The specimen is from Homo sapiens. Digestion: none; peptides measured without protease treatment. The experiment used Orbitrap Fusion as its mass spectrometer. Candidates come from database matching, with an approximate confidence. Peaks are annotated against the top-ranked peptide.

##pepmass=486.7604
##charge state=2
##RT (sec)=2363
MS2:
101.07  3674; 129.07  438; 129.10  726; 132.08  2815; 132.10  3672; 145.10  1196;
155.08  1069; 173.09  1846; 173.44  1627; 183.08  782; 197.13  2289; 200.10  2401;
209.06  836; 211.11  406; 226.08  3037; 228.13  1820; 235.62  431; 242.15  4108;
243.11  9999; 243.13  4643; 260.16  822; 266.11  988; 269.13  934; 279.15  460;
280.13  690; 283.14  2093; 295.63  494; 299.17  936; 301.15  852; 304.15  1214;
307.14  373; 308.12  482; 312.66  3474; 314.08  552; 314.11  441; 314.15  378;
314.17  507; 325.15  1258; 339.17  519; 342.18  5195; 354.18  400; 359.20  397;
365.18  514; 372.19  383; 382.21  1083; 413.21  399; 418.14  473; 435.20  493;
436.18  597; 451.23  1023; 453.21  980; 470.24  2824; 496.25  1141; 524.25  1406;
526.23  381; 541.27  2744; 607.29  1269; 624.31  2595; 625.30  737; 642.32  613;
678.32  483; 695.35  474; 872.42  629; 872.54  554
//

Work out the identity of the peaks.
{"132.10": "y(1) +L", "260.16": "y(2) +Q", "243.11": "b(2) +NQ", "342.18": "b(3) +V", "470.24": "b(4) +Q", "541.27": "b(5) +A", "642.32": "b(6) +T", "242.15": "y(2)-H2O", "243.13": "y(2)-NH3", "314.17": "y(3)-NH3", "226.08": "b(2)-NH3", "325.15": "b(3)-NH3", "453.21": "b(4)-NH3", "524.25": "b(5)-NH3", "624.31": "b(6)-H2O", "625.30": "b(6)-NH3", "695.35": "b(7)-H2O", "145.10": "internal AT-CO", "155.08": "internal AT-H2O", "173.09": "internal AT", "200.10": "internal QA", "228.13": "internal QV", "283.14": "internal QAT-H2O", "299.17": "internal VQA", "301.15": "internal QAT", "372.19": "internal QATA"}

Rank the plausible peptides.
NQVQATAQL (99%)

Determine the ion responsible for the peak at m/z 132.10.
Identity of m/z 132.10: y(1) - the last residue (L), charge 1+.